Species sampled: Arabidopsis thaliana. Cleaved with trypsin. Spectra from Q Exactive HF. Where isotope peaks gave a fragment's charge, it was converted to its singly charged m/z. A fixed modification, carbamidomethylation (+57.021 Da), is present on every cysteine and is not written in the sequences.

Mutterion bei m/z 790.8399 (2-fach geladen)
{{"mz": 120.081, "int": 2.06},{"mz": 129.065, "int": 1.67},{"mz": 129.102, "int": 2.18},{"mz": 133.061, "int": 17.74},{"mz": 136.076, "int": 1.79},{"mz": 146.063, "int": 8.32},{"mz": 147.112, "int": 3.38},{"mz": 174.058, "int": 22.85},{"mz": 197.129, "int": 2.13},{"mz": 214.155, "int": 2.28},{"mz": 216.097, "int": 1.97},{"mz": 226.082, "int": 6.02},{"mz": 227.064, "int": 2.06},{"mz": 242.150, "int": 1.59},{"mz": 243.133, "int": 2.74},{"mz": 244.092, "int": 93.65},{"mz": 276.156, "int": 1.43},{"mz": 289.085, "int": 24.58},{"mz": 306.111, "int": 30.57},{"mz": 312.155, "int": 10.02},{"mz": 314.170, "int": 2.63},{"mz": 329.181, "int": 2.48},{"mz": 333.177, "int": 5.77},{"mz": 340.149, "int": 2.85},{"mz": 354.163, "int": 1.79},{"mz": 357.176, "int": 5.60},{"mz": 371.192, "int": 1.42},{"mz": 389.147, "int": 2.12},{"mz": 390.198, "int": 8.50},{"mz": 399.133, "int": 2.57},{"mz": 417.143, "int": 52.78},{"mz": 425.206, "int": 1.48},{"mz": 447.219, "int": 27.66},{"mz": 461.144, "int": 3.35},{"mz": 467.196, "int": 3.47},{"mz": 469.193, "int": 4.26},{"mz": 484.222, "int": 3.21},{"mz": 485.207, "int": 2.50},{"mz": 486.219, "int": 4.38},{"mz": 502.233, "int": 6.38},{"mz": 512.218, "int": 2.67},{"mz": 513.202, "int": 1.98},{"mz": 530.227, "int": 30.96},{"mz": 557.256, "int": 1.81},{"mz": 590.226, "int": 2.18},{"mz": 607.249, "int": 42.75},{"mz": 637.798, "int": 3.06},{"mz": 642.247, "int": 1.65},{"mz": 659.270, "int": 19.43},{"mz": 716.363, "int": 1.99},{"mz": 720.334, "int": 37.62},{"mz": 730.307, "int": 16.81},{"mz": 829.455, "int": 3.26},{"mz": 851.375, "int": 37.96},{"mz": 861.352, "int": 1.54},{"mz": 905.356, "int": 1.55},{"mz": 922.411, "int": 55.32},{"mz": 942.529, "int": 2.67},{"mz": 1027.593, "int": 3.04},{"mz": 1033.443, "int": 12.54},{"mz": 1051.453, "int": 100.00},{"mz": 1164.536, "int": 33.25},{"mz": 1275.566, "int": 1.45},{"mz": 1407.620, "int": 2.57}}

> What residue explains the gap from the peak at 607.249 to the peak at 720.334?
Subtraction gives 113.085, which matches the residue mass of leucine or isoleucine (L/I) (113.084).

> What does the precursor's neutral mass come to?
Result 1579.665 Da; calc: (m/z − 1.00728) × 2.

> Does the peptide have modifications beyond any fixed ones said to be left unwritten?
Yes, it is modified: acetylation on the N-terminus.

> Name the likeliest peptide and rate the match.
(ac)-MDQIEAMLCGGGEK (prob. 99%)

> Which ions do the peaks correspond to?
129.102 y1-H2O; 146.063 a1; 147.112 y1; 174.058 b1; 214.155 internal-QI-CO; 216.097 internal-DQ-CO; 242.150 internal-QI; 243.133 internal-IE; 244.092 internal-DQ; 276.156 y2; 289.085 b2; 314.170 internal-IEA; 333.177 y3; 357.176 internal-DQI; 371.192 internal-QIE; 389.147 a3; 390.198 y4; 399.133 b3-H2O; 417.143 b3; 447.219 y5; 486.219 internal-DQIE; 502.233 a4; 512.218 b4-H2O; 513.202 b4-NH3; 530.227 b4; 590.226 y6-NH3; 607.249 y6; 637.798 y12-H2O 2+; 642.247 b5-NH3; 659.270 b5; 720.334 y7; 730.307 b6; 851.375 y8; 861.352 b7; 922.411 y9; 1033.443 y10-H2O; 1051.453 y10; 1164.536 y11; 1275.566 y12-NH3; 1407.620 y13

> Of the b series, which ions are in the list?
b1, b2, b3, b4, b5, b6 and b7.

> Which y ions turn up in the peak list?
y1, y2, y3, y4, y5, y6, y7, y8, y9, y10, y11 and y13.

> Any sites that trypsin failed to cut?
Count: 0.

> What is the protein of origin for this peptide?
Phenylalanine ammonia-lyase 2 (PAL2, P45724), residues 1 to 14 (other genes whose proteins hold it: 1).